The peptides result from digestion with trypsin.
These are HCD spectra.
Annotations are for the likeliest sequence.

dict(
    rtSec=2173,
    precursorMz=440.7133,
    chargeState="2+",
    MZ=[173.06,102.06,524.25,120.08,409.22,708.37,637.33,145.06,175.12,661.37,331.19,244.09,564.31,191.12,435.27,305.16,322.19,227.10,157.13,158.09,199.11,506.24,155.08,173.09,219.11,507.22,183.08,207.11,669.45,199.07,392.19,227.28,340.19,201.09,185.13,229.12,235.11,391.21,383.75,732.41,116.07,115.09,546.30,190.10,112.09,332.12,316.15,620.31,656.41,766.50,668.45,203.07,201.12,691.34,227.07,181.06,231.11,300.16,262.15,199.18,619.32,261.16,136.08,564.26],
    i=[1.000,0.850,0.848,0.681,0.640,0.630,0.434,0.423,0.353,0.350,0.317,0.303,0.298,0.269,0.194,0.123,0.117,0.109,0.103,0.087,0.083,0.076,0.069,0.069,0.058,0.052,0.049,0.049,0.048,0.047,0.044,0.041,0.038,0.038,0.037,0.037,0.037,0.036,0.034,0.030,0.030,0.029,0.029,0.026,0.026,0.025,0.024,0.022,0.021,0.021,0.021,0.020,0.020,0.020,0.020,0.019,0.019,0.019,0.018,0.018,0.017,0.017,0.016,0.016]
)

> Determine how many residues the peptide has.
7 residues in total.

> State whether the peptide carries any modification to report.
Yes, it has carbamylation on the N-terminus.

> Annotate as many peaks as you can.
{"y1": 175.12, "y2": 322.19, "y3": 409.22, "y4": 524.25, "y5": 637.33, "y6": 708.37, "b1": 173.06, "b2": 244.09, "y1-NH3": 158.09, "y2-NH3": 305.16, "y3-H2O": 391.21, "y3-NH3": 392.19, "y4-H2O": 506.24, "y4-NH3": 507.22, "y5-H2O": 619.32, "y5-NH3": 620.31, "y6-NH3": 691.34, "a1": 145.06, "int(AL-CO)": 157.13, "int(AL)": 185.13, "int(LD-CO)": 201.12, "int(DS)": 203.07, "int(SF-CO)": 207.11, "int(LD)": 229.12, "int(SF)": 235.11, "int(ALD)": 300.16, "int(LDS)": 316.15, "immonium E": 102.06, "immonium R-NH3": 112.09, "immonium F": 120.08}

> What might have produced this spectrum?
(+43.01)-EALDSFR [0.90]

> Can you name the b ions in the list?
b1 and b2.

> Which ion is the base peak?
m/z 173.06 corresponds to b1, i.e. the first residue (E), charge 1+.

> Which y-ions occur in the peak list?
y1, y2, y3, y4, y5 and y6.